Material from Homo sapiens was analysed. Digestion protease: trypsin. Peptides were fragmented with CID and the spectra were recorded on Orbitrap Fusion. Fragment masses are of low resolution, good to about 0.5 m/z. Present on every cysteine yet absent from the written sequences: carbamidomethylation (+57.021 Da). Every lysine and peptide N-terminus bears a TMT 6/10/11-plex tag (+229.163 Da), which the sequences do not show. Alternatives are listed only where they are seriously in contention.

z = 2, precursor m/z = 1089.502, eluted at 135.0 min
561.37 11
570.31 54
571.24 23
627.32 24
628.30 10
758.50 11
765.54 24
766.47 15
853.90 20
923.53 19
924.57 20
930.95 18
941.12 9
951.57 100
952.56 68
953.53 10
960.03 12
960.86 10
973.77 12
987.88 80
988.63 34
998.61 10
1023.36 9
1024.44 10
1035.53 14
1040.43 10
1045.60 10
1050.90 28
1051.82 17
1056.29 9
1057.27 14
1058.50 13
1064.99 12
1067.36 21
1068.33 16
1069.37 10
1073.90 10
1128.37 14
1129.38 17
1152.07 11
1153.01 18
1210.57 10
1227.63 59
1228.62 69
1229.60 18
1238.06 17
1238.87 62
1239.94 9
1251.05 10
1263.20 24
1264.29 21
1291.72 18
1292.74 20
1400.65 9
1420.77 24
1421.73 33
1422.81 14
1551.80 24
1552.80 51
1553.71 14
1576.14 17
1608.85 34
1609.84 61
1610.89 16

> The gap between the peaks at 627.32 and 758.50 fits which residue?
The gap comes to 131.18. The residue that fits is methionine (M), residue mass 131.04.

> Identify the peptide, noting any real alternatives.
HGHFGWPGWEMGPPGNW
Confidence: 99%

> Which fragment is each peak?
- 561.37: b3
- 570.31: y5
- 571.24: y5 13C
- 627.32: y6
- 628.30: y6 13C
- 758.50: y7
- 765.54: b5
- 766.47: b5 13C
- 923.53: a6
- 951.57: b6
- 952.56: b6 13C
- 987.88: b16^2+
- 1210.57: y11-NH3
- 1227.63: y11
- 1291.72: b9
- 1420.77: b10
- 1551.80: b11
- 1608.85: b12